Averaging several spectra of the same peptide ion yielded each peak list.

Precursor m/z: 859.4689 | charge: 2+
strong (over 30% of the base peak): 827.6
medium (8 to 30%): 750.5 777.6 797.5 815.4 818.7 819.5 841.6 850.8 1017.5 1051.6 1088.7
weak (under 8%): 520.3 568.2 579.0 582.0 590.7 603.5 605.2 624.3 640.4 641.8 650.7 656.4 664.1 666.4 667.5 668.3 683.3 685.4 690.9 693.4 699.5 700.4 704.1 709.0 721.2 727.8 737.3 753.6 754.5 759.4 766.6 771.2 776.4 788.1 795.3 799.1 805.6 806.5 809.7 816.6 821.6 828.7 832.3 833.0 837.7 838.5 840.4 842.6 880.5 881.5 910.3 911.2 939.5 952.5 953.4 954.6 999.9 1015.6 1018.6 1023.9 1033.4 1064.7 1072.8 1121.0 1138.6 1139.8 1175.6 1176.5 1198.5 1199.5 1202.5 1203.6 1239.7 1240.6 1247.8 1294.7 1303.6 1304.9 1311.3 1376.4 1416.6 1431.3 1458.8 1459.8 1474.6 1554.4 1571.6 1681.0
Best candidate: LSTLTNAHNVM[+15.9949]LFLK - 99%
Modifications: oxidation on M11 | Molecular formula: C77H128N20O22S | Share of listed intensity explained: 21% | Protein: Monothiol glutaredoxin-4 (grx4, O74790) | Position in protein: 150-164 | Stretches of unproven order: L1-N6, L12-F13, L14-K15
Explained peaks: 1017.5 = y8, 1088.7 = y9, 850.8 = p-H2O²⁺, 1051.6 = b10, 777.6 = b14-H2O²⁺, 750.5 = y13-H2O²⁺, 766.6 = y6, 1458.8 = b13, 1459.8 = b13 isotope, 880.5 = y7, 1018.6 = y8 isotope, 1198.5 = b11, 952.5 = b9, 667.5 = y5, 1199.5 = b11 isotope, 520.3 = y4, 1294.7 = b12-NH3, 881.5 = y7 isotope

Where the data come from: Source species: Schizosaccharomyces pombe. Which fragmentation method? CID. The fragment scans are low resolution (about ±0.5 m/z).